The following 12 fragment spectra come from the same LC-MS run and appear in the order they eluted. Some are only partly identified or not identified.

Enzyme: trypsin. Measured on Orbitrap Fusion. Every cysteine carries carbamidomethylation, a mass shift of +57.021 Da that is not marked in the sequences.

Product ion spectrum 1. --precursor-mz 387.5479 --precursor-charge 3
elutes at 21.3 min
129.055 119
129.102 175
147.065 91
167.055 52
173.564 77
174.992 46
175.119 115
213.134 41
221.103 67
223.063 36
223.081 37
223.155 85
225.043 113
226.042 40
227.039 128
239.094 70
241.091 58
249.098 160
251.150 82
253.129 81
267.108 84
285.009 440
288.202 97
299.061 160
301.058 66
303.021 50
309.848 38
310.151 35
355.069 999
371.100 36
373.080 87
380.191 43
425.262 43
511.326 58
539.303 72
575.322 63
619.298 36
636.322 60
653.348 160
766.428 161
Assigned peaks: 766.428: y6, 653.348: y5, 175.119: y1, 288.202: y2, 539.303: y4, 636.322: y5-NH3, 425.262: y3, 213.134: y3^2
Top hit: KEHLNNHIR [99%]
Calculated monoisotopic mass: 1159.6210 Da | Backbone bonds with an ion: 6 of 8 | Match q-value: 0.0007

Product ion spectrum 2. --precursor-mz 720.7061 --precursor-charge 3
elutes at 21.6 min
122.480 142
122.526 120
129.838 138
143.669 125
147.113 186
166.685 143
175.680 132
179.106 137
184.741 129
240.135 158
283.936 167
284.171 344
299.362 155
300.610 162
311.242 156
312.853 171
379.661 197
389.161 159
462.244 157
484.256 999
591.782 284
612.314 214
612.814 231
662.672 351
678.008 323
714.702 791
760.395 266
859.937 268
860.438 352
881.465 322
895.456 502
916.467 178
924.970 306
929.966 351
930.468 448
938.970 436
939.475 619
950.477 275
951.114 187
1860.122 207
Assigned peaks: 484.256: b8^2, 714.702: precursor-H2O^3, 939.475: b17^2+i, 895.456: b16^2, 930.468: b17-H2O^2+i, 938.970: b17^2, 860.438: b15^2+i, 929.966: b17-H2O^2, 284.171: y2, 950.477: b8-NH3, 859.937: b15^2, 760.395: b13^2, 612.814: b10^2+i, 612.314: b10^2, 147.113: y1
Top hit: TRQNRPVDQQPQAAQASHK [90%]
Calculated monoisotopic mass: 2159.0944 Da | Backbone bonds with an ion: 7 of 18 | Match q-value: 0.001

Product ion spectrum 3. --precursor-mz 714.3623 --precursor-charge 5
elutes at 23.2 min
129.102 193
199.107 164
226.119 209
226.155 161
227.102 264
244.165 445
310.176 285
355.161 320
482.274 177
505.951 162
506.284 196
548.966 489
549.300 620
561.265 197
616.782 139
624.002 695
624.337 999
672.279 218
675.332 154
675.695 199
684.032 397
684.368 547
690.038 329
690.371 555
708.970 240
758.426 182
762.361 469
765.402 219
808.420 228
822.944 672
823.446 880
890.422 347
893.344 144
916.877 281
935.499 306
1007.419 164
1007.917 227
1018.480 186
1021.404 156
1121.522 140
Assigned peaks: 624.337: b17^3+i, 823.446: b15^2+i, 624.002: b17^3, 822.944: b15^2, 549.300: b15^3+i, 690.371: b19^3+i, 548.966: b15^3, 762.361: y7, 244.165: y2, 890.422: y8, 690.038: b19^3, 355.161: int. EPQ, 935.499: b17^2, 765.402: b21^3, 506.284: b14^3+i, 129.102: y1-H2O, 1018.480: y9, 758.426: b14^2, 482.274: b13^3, 505.951: b14^3, 226.155: y2-H2O, 675.332: y6
Top hit: RAPPRPHKAPAQHAEPQPTPEQQQQSSESQPK [90%]
Calculated monoisotopic mass: 3566.7727 Da | Backbone bonds with an ion: 11 of 31 | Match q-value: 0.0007

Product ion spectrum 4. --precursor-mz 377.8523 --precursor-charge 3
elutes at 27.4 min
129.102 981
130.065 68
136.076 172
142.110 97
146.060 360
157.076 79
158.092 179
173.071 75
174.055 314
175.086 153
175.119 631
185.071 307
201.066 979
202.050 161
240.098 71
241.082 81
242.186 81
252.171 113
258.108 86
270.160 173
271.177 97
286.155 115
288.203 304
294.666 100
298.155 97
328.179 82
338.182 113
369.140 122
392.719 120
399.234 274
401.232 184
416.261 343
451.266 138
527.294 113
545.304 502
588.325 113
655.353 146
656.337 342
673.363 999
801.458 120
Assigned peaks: 175.119: y1, 158.092: y1-NH3, 136.076: immonium Y, 451.266: y3, 286.155: y4-NH3^2, 338.182: y2, 588.325: y4, 294.666: y4^2
Top hit: LEDADHLYR [99%]
Calculated monoisotopic mass: 1130.5356 Da | Backbone bonds with an ion: 4 of 8 | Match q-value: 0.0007

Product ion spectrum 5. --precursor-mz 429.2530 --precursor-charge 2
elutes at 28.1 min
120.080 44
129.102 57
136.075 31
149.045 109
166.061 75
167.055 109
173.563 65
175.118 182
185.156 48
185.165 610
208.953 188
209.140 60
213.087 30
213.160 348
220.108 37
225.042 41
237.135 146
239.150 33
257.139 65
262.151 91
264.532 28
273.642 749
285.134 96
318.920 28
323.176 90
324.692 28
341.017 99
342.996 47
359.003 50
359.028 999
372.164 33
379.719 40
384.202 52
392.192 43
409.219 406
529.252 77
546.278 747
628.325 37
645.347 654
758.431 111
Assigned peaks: 273.642: y4^2, 546.278: y4, 645.347: y5, 185.165: a2, 409.219: y3, 213.160: b2, 175.118: y1, 237.135: int. VH, 758.431: y6, 285.134: int. HF, 262.151: y2, 323.176: y5^2, 529.252: y4-NH3, 257.139: int. HF-CO, 209.140: int. VH-CO, 384.202: int. VHF, 120.080: immonium F, 392.192: y3-NH3, 379.719: y6^2, 628.325: y5-NH3, 372.164: int. HFS
Top hit: VLVHFSR [99%]
Calculated monoisotopic mass: 856.4919 Da | Backbone bonds with an ion: 6 of 6 | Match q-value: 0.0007

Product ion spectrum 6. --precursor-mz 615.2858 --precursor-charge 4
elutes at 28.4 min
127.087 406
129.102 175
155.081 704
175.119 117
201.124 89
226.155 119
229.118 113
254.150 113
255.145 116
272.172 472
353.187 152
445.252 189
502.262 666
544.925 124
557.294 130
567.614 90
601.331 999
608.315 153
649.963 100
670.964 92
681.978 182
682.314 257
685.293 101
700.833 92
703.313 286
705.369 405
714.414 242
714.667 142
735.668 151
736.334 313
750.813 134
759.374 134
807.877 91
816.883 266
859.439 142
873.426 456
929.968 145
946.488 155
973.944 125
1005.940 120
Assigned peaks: 155.081: b2, 127.087: a2, 705.369: y7, 703.313: y19^3, 445.252: y5, 608.315: y6, 353.187: y7^2, 735.668: y20^3, 973.944: y18-CH4SO^2, 1005.940: y18^2, 226.155: a3, 175.119: y1, 254.150: b3, 700.833: b13-H2O^2, 670.964: y18^3
Top hit: GPVPPPMHHHHHGM(ox)GMPYGGVGR [35%]; GPVPPPMHHHHHGMGM(ox)PYGGVGR [35%]; GPVPPPM(ox)HHHHHGMGMPYGGVGR [20%]
These differ only in where the modification sits.

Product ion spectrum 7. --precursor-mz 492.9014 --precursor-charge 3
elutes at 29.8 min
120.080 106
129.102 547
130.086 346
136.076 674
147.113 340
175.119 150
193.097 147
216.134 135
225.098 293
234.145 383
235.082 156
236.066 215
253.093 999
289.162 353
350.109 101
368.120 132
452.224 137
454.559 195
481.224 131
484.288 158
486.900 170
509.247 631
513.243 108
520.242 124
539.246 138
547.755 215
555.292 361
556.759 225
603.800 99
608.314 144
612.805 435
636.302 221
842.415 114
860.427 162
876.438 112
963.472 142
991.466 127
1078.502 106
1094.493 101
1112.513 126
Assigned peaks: 253.093: b2, 129.102: y1-H2O, 612.805: y11^2, 234.145: y2, 555.292: y10^2, 130.086: y1-NH3, 147.113: y1, 225.098: a2, 556.759: b10^2, 636.302: y6, 547.755: b10-H2O^2, 454.559: y12^3, 486.900: precursor-H2O^3, 235.082: b2-H2O, 539.246: y5, 216.134: y2-H2O, 368.120: b3, 1112.513: b10, 513.243: b9^2, 120.080: immonium F, 350.109: b3-H2O, 1094.493: b10-H2O, 603.800: y11-H2O^2
Top hit: DHDGFRIPSSMSK [99%]
Calculated monoisotopic mass: 1475.6827 Da | Backbone bonds with an ion: 9 of 12 | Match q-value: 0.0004
Looks chimeric with: SSLPHHMGGYYEVGYGGR [z=4] - 175.119: y1, 289.162: y3, 452.224: y4, 509.247: y5, 608.314: y6

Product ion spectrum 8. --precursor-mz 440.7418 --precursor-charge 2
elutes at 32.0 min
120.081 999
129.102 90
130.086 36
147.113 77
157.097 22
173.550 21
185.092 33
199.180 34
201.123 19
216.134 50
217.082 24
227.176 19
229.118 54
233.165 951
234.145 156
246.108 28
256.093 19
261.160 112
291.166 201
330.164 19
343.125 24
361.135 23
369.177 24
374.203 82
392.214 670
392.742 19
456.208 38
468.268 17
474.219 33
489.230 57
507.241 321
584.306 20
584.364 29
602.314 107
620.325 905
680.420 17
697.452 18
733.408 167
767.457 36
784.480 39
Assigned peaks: 120.081: immonium F, 233.165: a2, 620.325: y6, 392.214: y4, 507.241: y5, 291.166: y3, 733.408: y7, 234.145: y2, 261.160: b2, 602.314: y6-H2O, 129.102: y1-H2O, 374.203: y4-H2O, 147.113: y1, 489.230: y5-H2O, 229.118: int. ID, 216.134: y2-H2O, 130.086: y1-NH3, 199.180: int. II-CO, 246.108: int. TGS, 217.082: int. DT, 361.135: int. DTGS, 227.176: int. II, 201.123: int. ID-CO, 330.164: int. IDT
Top hit: FIIDTGSK [99%]
Calculated monoisotopic mass: 879.4702 Da | Backbone bonds with an ion: 7 of 7 | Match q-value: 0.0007

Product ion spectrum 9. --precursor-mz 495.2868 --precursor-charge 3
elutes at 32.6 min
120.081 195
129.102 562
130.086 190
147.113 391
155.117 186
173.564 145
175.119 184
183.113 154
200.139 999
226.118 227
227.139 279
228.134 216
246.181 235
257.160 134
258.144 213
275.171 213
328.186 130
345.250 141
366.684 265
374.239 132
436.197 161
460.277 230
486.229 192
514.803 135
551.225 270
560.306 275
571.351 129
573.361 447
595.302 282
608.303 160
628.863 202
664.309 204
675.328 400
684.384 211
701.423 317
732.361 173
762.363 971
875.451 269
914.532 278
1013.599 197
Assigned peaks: 200.139: a2, 129.102: y1-H2O, 573.361: y5, 147.113: y1, 701.423: y6, 914.532: y8, 246.181: y2, 460.277: y4, 228.134: b2, 628.863: y11^2, 1013.599: y9, 130.086: y1-NH3, 345.250: y3, 328.186: int. LDV, 571.351: y10^2
Top hit: NIDKVNVQLDVVK [99%]
Calculated monoisotopic mass: 1482.8406 Da | Backbone bonds with an ion: 10 of 12 | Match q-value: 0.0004

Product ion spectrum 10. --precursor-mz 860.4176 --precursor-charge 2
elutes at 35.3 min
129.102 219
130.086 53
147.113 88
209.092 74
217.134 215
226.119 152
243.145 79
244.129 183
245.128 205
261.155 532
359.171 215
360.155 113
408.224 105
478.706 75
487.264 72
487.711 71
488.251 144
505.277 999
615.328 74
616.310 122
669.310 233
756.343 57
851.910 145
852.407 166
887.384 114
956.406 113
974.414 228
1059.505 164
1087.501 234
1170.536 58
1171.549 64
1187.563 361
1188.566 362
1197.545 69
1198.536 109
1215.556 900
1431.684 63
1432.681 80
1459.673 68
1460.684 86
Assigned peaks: 505.277: y4, 1215.556: b10, 261.155: y2, 1188.566: a10+i, 1187.563: a10, 1087.501: b9, 669.310: b5, 974.414: b8, 129.102: y1-H2O, 359.171: int. PFN, 217.134: int. PF-CO, 245.128: int. PF, 244.129: y2-NH3, 852.407: precursor-NH3^2+i, 1059.505: a9, 226.119: int. QP, 851.910: precursor-NH3^2, 488.251: y4-NH3, 616.310: y5-NH3, 887.384: b7, 956.406: b8-H2O, 1198.536: b10-NH3, 408.224: y3, 147.113: y1, 1460.684: b12+i, 1432.681: a12+i, 243.145: y2-H2O, 478.706: b8-H2O^2, 487.264: y4-H2O, 487.711: b8^2, 1197.545: b10-H2O, 1459.673: b12, 1431.684: a12, 756.343: b6, 130.086: y1-NH3
Top hit: RPNWDSMSLQPFNK [99%]
Calculated monoisotopic mass: 1718.8199 Da | Backbone bonds with an ion: 9 of 13 | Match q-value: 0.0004

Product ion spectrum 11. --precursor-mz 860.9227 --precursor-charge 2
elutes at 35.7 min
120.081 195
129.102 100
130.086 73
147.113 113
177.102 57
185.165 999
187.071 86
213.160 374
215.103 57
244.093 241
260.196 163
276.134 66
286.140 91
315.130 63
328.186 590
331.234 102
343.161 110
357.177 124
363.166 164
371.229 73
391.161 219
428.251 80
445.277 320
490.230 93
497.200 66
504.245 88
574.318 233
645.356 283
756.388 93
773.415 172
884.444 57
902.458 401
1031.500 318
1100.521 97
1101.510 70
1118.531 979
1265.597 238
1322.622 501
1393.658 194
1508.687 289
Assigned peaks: 185.165: a2, 1118.531: y10, 328.186: b3, 1322.622: y12, 902.458: y8, 213.160: b2, 445.277: y4, 1031.500: y9, 1508.687: y14, 645.356: y6, 244.093: int. EN, 1265.597: y11, 574.318: y5, 391.161: int. DAGF, 120.081: immonium F, 1393.658: y13, 773.415: y7, 363.166: int. AGFS, 260.196: y2, 147.113: y1, 343.161: int. VDAG, 331.234: y3, 129.102: y1-H2O, 1100.521: y10-H2O, 756.388: y7-NH3, 286.140: int. VDA, 187.071: int. DA, 428.251: y4-NH3, 130.086: y1-NH3, 1101.510: y10-NH3, 276.134: int. AGF, 315.130: int. AEN, 215.103: int. VD, 884.444: y8-H2O
Top hit: IVDAGFSEEQAENALK [99%]
Calculated monoisotopic mass: 1719.8315 Da | Backbone bonds with an ion: 14 of 15 | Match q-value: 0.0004

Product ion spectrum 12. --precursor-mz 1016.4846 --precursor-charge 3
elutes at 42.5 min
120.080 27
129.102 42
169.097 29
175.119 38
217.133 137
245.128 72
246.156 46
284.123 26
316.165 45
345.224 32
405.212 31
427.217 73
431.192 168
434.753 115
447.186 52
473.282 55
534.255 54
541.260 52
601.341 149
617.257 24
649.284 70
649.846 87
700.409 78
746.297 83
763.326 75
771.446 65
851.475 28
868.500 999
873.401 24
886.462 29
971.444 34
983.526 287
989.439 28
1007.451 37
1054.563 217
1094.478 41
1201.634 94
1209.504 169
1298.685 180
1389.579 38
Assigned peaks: 868.500: y8, 983.526: y9, 1054.563: y10, 1298.685: y12, 1209.504: b10, 431.192: int. PFAD, 601.341: y5, 217.133: int. PF-CO, 434.753: y8^2, 1201.634: y11, 649.846: y12^2, 746.297: b6-NH3, 700.409: y6, 763.326: b6, 427.217: int. DPTI, 245.128: int. PF, 649.284: b5, 771.446: y7, 473.282: y4, 534.255: b4, 447.186: int. PFSD, 541.260: int. PTIDN, 246.156: y2, 316.165: int. PFA, 1094.478: b9, 175.119: y1, 1007.451: b8, 345.224: y3, 405.212: b3, 169.097: int. PA, 989.439: b8-H2O, 851.475: y8-NH3, 120.080: immonium F, 284.123: int. ADP
Top hit: (ac)-SKFEDNPFSDPTIDNPFADPAVQQVAR [98%]
Calculated monoisotopic mass: 3046.4308 Da | Backbone bonds with an ion: 19 of 26 | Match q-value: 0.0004